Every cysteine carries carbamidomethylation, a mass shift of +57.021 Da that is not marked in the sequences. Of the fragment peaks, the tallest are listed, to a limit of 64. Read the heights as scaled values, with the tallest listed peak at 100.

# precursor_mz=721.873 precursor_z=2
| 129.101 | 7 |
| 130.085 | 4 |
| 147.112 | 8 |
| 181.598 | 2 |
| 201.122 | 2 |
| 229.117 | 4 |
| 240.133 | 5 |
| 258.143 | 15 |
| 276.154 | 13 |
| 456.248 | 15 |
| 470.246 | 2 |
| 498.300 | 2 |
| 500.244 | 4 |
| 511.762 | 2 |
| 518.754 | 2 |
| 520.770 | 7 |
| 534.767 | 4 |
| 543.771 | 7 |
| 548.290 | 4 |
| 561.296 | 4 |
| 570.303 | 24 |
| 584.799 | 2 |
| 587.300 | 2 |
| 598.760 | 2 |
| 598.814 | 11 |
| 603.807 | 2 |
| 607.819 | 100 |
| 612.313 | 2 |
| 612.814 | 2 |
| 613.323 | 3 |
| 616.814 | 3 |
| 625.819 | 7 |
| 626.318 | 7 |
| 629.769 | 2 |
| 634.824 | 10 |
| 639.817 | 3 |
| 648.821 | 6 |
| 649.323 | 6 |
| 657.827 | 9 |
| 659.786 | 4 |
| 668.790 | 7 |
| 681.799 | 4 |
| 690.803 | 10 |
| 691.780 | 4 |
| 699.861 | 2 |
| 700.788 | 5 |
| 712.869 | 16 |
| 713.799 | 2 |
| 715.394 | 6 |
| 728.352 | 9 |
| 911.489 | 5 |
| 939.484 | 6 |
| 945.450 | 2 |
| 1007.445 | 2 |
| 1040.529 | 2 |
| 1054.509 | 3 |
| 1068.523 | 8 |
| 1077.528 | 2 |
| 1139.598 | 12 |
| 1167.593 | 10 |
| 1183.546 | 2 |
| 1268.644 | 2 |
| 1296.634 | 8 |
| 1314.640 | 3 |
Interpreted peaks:
147.112  y1 +K
276.154  y2 +E
587.300  y5 +DT[Dehydrated]I
715.394  y6 +K
945.450  y8 +DD
607.819  y10++ +LR
229.117  b2 +LD
498.300  b4 +LR
613.323  b5 +D
728.352  b6 +D
1054.509  b9 +KDT[Dehydrated]
1167.593  b10 +I
1296.634  b11 +E
648.821  b11++
129.101  y1-H2O
130.085  y1-NH3
258.143  y2-H2O
598.814  y10-H2O++
518.754  b9-H2O++
639.817  b11-H2O++
201.122  a2
1139.598  a10
1268.644  a11
712.869  precursor-H2O++
500.244  int DLRD
649.323  b11++ isotope
ID: LDLRDDKDT[Dehydrated]IEK
Est. probability: 0.45
Other contenders: LDLRDDKD[Dehydrated]TIEK - 0.45
The site of the modification is ambiguous.
Neutral mass: 1441.731 Da

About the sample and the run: Taxonomy: Mus musculus. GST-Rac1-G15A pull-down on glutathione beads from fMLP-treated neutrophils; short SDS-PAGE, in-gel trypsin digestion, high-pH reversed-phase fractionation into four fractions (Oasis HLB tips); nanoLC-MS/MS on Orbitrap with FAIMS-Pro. Experimental condition: material: neutrophils; treatment: fMLP; bait GST-Rac1-G15A; extract: GST-Rac1-G15A pull-down, high-pH reversed-phase fractions. Protein digestion was performed with trypsin. Instrument and fragmentation method: Orbitrap Fusion Lumos, HCD.